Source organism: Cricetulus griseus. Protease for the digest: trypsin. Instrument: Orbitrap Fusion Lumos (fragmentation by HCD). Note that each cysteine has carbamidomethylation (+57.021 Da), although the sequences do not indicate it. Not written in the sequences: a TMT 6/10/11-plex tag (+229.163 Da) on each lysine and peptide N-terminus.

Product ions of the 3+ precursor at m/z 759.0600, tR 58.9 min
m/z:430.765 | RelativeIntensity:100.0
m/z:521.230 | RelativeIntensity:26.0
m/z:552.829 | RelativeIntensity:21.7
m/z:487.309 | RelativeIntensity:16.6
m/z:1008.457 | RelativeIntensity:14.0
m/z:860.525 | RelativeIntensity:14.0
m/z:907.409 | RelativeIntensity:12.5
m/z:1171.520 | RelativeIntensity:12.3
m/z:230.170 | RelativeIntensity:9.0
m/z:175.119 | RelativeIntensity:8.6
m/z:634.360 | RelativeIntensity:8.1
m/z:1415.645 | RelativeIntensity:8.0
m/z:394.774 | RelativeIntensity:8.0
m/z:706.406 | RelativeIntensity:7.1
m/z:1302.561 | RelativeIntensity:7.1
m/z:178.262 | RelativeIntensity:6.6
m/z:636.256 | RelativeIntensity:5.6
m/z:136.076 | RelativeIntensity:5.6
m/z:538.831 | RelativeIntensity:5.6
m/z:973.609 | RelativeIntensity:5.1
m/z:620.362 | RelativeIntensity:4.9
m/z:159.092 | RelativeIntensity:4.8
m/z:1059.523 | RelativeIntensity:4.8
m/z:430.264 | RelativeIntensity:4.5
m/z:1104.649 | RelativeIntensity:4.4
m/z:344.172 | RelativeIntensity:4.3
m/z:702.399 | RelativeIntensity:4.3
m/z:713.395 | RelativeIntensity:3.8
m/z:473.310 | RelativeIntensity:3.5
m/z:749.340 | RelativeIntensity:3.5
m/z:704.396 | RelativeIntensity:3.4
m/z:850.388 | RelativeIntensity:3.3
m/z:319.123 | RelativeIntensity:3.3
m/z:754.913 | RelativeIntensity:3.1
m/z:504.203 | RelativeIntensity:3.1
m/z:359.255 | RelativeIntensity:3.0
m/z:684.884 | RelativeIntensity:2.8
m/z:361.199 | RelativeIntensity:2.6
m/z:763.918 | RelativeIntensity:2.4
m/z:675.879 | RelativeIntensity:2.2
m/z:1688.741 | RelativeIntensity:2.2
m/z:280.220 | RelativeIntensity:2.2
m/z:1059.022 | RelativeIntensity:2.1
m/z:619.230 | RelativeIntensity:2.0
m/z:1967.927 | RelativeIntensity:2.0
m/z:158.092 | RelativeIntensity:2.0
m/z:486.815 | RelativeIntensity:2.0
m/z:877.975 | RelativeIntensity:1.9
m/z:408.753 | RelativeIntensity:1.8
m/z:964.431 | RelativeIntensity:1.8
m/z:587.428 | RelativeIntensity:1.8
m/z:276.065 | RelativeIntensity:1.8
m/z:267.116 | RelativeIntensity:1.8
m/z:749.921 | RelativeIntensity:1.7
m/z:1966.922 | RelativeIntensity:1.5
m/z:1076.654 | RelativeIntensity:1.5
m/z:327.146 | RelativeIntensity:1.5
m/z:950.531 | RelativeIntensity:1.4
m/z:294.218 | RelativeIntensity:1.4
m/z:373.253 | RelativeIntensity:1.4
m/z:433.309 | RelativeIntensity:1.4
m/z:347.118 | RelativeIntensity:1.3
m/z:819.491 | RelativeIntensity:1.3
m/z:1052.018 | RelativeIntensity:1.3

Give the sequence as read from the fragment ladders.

The precursor ion (m/z 759.0600, charge 3+) has a neutral mass of 2274.158 Da.

Here is the y series, read from the C-terminus and starting from water plus a proton (19.018):
y1 175.119: +156.101 = R
y2 361.199: +186.080 = W
y3 521.230: +160.031 = C(+57.02)
y4 636.256: +115.026 = D
y5 749.340: +113.084 = L/I
y6 850.388: +101.048 = T
y7 907.409: +57.021 = G
y8 1008.457: +101.048 = T
y9 1171.520: +163.063 = Y
y10 1302.561: +131.041 = M
y11 1415.645: +113.084 = L/I
y 1688.741: +273.096 = a gap (could be C(+57.02) + L/I, or S + W, in either order)
Taking the last y ion from MH+ leaves 586.42 = K(+229.16) with the terminal +229.16

b series | from N-terminus | start H+ (1.007):
b1 587.428: +586.421 = K(+229.16) with the terminal +229.16
b 860.525: +273.097 = a gap (could be C(+57.02) + L/I, or S + W, in either order)
b 973.609: +113.084 = L/I
b 1104.649: +131.040 = M

Together the steps give K[gap 273.097]LMYTGTLDCWR, with each open stretch written as its mass. L stands for leucine or isoleucine, which have the same mass.

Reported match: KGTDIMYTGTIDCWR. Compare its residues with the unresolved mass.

Gap 273.097 -> GTD (273.096)
Peptide mass: 2274.154 Da (calculated).

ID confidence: 0.99
Fragment matches: y1 (175.119), y2 (361.199), y3 (521.230), y4 (636.256), y5 (749.340), y6 (850.388), y7 (907.409), y8 (1008.457), y9 (1171.520), y10 (1302.561), y11 (1415.645), y14 (1688.741), b1 (587.428), b1++ (294.218), b3++ (373.253), b4 (860.525), b4++ (430.765), b5 (973.609), b5++ (487.309), b6 (1104.649), b6++ (552.829), b7++ (634.360), b8++ (684.884), b9++ (713.395), b10++ (763.918), b12++ (877.975), y1-NH3 (158.092), y2-NH3 (344.172), y3-NH3 (504.203), y4-NH3 (619.230), b8-H2O++ (675.879), b9-H2O++ (704.396), b10-H2O++ (754.913), a6 (1076.654), internal DC (276.065), internal CW-CO (319.123), internal CW (347.118), immonium Y (136.076), immonium W (159.092), tag ion (230.170)